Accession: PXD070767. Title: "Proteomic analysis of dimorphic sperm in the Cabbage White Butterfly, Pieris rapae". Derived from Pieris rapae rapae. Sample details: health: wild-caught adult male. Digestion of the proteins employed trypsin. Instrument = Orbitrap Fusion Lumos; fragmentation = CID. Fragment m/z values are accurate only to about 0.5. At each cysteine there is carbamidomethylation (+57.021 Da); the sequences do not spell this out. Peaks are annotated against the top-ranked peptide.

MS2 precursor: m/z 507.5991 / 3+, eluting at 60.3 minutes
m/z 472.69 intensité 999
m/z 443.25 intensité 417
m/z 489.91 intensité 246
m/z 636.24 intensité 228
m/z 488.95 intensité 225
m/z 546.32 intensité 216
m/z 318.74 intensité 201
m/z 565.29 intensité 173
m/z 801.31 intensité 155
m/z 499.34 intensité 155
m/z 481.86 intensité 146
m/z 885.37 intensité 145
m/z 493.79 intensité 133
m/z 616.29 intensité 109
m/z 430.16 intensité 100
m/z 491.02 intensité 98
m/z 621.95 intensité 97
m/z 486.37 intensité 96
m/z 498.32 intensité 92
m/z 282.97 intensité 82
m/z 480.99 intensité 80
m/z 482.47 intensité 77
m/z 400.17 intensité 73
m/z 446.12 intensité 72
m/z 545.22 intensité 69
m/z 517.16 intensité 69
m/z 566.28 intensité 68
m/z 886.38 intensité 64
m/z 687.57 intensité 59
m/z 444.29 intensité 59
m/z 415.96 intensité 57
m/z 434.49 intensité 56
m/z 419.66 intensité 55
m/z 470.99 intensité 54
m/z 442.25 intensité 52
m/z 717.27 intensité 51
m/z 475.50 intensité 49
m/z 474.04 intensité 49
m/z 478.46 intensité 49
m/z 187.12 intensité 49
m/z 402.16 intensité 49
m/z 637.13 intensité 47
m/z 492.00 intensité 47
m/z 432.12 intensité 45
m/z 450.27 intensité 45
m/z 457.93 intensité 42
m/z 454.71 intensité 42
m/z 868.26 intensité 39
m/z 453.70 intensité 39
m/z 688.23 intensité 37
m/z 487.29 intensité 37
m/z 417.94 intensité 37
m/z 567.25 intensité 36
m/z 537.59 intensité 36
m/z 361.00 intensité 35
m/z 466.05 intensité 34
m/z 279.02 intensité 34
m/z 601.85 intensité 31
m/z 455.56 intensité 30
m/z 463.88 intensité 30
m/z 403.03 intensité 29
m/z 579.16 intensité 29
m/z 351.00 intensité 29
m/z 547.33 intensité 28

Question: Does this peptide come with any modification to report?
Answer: No, none to report.

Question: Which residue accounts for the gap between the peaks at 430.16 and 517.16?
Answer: The separation is 87.00, consistent with serine (S) at residue mass 87.03.

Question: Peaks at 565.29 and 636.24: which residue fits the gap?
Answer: They sit 70.95 apart, and that matches alanine (A) (residue mass 71.04).

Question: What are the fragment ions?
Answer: {"b4²⁺": 282.97, "b5²⁺": 318.74, "b3-H2O": 400.17, "y4": 430.16, "y9²⁺": 443.25, "b8²⁺": 446.12, "b9-H2O²⁺": 493.79, "y5-H2O": 499.34, "y5": 517.16, "b10²⁺": 546.32, "b4": 565.29, "b4+i": 566.28, "b5": 636.24, "b5+i": 637.13, "y7": 717.27, "y9": 885.37, "y9+i": 886.38}

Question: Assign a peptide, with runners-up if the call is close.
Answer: RFNFAPASLSGPEK, probability 99%

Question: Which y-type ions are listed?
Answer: y4, y5, y7 and y9.

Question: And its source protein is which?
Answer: Metalloendopeptidase (PMACD_LOCUS3424, A0A821P9W8, Pieris macdunnoughi), residues 118 to 131.

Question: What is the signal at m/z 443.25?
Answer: The peak at m/z 443.25 is the ion y9²⁺, which here means the last 9 residues (PASLSGPEK), charge 2+.